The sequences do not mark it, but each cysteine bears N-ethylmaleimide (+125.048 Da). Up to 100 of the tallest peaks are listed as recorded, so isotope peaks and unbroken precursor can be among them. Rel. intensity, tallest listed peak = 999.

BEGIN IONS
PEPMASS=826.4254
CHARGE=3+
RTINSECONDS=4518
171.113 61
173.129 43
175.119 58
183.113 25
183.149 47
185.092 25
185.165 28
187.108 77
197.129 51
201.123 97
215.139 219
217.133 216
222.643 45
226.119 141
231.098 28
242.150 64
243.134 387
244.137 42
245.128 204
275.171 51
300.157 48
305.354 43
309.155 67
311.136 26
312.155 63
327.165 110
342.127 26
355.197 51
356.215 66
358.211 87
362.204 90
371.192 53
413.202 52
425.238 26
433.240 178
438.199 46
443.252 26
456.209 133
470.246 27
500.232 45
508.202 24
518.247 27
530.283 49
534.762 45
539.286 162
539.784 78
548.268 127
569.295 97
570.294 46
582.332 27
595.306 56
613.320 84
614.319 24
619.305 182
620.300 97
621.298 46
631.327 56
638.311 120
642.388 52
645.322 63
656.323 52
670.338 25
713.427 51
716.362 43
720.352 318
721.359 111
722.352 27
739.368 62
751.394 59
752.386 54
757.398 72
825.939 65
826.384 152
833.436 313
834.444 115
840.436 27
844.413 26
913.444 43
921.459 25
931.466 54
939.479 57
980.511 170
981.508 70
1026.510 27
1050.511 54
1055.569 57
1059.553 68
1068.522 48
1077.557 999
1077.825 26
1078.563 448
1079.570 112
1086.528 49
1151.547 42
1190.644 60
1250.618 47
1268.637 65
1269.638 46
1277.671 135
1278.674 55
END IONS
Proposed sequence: IELSSTAQTEINLPFITADASGAK
Estimated confidence: 0.99
Calculated mass: 2476.2697 Da
Precursor error: -6.2 ppm
Bonds covered: 16 of 23
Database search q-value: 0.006
Fragment ions: 201.12 = y2-NH3 | 215.14 = a2 | 217.13 = int. PF-CO | 231.10 = int. TE | 243.13 = b2 | 244.14 = b2 isotope | 245.13 = int. PF | 275.17 = y3 | 356.22 = b3 | 358.21 = int. LPF | 362.20 = y4 | 425.24 = b4-H2O | 433.24 = y5 | 443.25 = b4 | 530.28 = b5 | 539.29 = y11²⁺ | 539.78 = y11²⁺ isotope | 548.27 = y6 | 613.32 = b6-H2O | 614.32 = b6-H2O isotope | 619.31 = y7 | 631.33 = b6 | 645.32 = int. PFITAD | 720.35 = y8 | 721.36 = y8 isotope | 833.44 = y9 | 834.44 = y9 isotope | 931.47 = b9 | 980.51 = y10 | 981.51 = y10 isotope | 1059.55 = y11-H2O | 1077.56 = y11 | 1078.56 = y11 isotope | 1079.57 = y11 2nd isotope | 1190.64 = y12

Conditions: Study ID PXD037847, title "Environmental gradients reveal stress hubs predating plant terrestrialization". The sample: organism: Mesotaenium endlicherianum; medium: Woods Hole medium; time: 23 days growth; setting: 22 °C, 70-80 µmol photons m-2 s-1. Proteolysis: trypsin. Precursors were fragmented using HCD; instrument: Q Exactive HF.